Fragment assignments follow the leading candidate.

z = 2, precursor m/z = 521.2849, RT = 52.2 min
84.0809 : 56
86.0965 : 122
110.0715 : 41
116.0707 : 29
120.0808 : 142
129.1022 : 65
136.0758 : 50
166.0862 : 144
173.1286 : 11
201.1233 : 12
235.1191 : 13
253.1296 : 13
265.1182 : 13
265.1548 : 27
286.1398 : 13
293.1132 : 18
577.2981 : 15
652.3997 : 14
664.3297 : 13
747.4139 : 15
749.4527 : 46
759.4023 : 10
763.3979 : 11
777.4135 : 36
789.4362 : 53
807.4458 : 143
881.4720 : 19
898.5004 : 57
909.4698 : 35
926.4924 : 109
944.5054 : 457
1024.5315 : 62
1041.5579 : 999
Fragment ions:
166.0862  y1
265.1548  y2
201.1233  b2
777.4135  b7
759.4023  b7-H2O
173.1286  a2
1041.5579  precursor
84.0809  Imm-K-NH3
86.0965  Imm-L/I
120.0808  Imm-F
136.0758  Imm-Y
Call: ISKYVGEVF, leaning / YEIARRHP, doubtful
More than one peptide fits the precursor and some of the fragments.
Observed mass: 1040.555 Da

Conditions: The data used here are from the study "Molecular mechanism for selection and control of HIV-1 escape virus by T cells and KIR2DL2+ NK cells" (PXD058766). Species in the dataset: Homo sapiens and Human immunodeficiency virus 1. The study examines how HLA-C*12:02-restricted CD8+ T cells select an HIV-1 Pol escape mutant (PolV472A) and how KIR2DL2+ NK cells recognise cells infected with it. HLA class I immunopeptidomes were profiled from CD4.221-C*12:02 cells infected with wild-type NL4-3 or the PolV472A mutant virus, each sample split into odd and even HPLC fraction pools. Experimental condition: strain: CD4.221-C*12:02; material: B lymphoblastoid cells; treatment: HIV-1 NL4-3 PolV472A infection; genotype: virus Pol V472A mutant; time: 3 days post infection; extract: HLA class I peptides (W6/32 immunoprecipitation); fraction: even fraction pool. No protease step here; the peptides were measured undigested. Mass spectrometer: Q Exactive HF.